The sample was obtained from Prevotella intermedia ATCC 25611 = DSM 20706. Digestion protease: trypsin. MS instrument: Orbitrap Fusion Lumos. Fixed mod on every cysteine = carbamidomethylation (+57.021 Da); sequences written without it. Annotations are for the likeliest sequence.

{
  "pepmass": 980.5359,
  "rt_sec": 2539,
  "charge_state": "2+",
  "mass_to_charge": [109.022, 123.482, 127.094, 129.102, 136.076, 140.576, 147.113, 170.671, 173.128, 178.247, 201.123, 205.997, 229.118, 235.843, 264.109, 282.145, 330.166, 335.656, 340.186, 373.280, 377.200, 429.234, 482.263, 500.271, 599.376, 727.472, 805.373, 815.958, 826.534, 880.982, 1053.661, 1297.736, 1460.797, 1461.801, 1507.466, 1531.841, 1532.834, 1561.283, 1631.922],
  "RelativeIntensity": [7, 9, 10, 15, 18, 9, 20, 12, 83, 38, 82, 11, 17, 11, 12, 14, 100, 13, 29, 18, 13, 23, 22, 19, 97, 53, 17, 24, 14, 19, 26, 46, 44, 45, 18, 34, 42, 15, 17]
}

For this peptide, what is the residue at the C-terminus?
Lysine, symbol K.

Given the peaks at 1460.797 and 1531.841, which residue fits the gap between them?
The step is 71.044; alanine (A) has residue mass 71.037 and matches it.

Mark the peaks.
147.11 = y1 +K | 373.28 = y3 +LL | 599.38 = y5 +PE | 727.47 = y6 +K | 826.53 = y7 +V | 1053.66 = y9 +NL | 1297.74 = y11 +DE | 1460.80 = y12 +Y | 1531.84 = y13 +A | 815.96 = y14++ +V | 201.12 = b2 +TV | 330.17 = b3 +E | 429.23 = b4 +V | 500.27 = b5 +A | 129.10 = y1-H2O | 482.26 = b5-H2O | 173.13 = a2 | 229.12 = internal VE | 340.19 = internal PEL | 136.08 = imm(Y) | 1461.80 = y12 isotope | 1532.83 = y13 isotope

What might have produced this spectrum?
TVEVAYDENLVKPELLK
Probability correct: 0.99
Lower-ranked matches: n/a

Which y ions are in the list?
y1, y3, y5, y6, y7, y9, y11, y12, y13 and y14.

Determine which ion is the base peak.
m/z 330.166 = b3; the first 3 residues (TVE), charge 1+.

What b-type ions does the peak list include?
b2, b3, b4 and b5.